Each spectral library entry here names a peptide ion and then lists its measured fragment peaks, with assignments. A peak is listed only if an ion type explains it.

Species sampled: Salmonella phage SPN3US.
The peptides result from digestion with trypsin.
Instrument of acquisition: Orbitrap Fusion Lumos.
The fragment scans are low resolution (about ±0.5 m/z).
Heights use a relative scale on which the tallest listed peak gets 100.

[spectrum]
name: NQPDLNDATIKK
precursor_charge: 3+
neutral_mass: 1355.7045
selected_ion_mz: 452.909
     Mass         I assignment
=============================
    129.2        25 y1-H2O or y2-H2O++
    147.1        13        y1
    226.1        14 b2-NH3 or y6+++
    243.2        12        b2
    275.2        11        y2
    338.2       100      y6++
    388.4         7        y3
    476.3         6  b9-H2O++
    489.4         9        y4
    509.4         5      y9++
    557.7        12     y10++
    560.3         8        y5
    789.4         5        y7
    902.5         5        y8
   1017.5         6        y9
Assignment confidence: almost certain, 99%

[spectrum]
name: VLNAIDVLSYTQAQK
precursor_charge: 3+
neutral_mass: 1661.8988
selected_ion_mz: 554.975
     Mass         I assignment
=============================
    136.2        46     Imm-Y
    147.2        33        y1
    185.3        55        a2
    213.2        31        b2
    299.3        22        a3
    327.3        23        b3
    346.3        24        y3
    398.4        50        b4
    474.3        23        y4
    575.4        49        y5
    626.4        42        b6
    633.4        24     y11++
    725.5        22        b7
    738.4        44        y6
    825.5       100        y7
    938.5        25        y8
Assignment confidence: almost certain, 99%

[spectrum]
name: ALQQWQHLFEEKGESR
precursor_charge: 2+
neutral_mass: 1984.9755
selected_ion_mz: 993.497
     Mass         I assignment
=============================
    110.1        34     Imm-H
    157.1        41        a2
    159.1        32     Imm-W
    175.1        67        y1
    185.2        44        b2
    262.2        70        y2
    313.1        54        b3
    413.2        32        a4
    441.2        52        b4
    448.1        42        y4
    576.3        59        y5
    627.3        37        b5
    705.3        38        y6
    764.4        29 y12-H2O++
    828.6        29 y13-H2O++
    834.4        38        y7
    901.4        25     y14++
    981.4       100        y8
    984.6        56 precursor-H2O++
   1005.5        27        b8
   1094.5        56        y9
   1231.5        70       y10
   1359.6        29       y11
Assignment confidence: almost certain, 99%

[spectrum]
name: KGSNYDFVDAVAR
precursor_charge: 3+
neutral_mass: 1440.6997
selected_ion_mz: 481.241
     Mass         I assignment
=============================
    120.1        78     Imm-F
    136.1        30     Imm-Y
    175.1        29        y1
    246.2        20        y2
    345.2        36        y3
    387.2        12        b4
    389.3        14      y7++
    416.3        44        y4
    417.3        17   y4 iso1
    531.3       100        y5
    550.3        13        b5
    630.4        26        y6
    665.3        42        b6
    812.3        43        b7
Assignment confidence: almost certain, 99%